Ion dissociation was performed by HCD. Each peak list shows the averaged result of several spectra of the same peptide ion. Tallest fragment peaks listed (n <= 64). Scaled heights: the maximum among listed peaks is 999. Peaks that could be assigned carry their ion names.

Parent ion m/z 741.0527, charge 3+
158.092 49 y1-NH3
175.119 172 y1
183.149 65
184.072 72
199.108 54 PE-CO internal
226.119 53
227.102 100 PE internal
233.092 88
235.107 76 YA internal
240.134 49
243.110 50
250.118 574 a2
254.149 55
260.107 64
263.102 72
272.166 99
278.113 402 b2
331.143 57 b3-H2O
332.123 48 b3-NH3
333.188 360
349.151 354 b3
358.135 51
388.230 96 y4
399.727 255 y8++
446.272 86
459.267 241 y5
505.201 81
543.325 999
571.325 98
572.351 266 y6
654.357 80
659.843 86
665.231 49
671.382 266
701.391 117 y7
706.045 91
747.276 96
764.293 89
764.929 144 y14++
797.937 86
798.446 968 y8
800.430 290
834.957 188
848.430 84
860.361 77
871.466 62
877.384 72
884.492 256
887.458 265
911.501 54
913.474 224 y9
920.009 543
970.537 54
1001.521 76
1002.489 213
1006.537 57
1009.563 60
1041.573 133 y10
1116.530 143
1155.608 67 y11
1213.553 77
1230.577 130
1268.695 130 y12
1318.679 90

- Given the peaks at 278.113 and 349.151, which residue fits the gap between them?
  Observed difference: 71.038. Matching residue: alanine (A). Residue mass: 71.037.

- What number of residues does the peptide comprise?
  It contains 20 residues.

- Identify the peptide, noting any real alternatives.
  NYAVGM(+57.02)LFLNKDPELAAAAR (very high, 99%)

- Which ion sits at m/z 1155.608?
  The peak at m/z 1155.608 is y11: the last 11 residues (NKDPELAAAAR), charge 1+.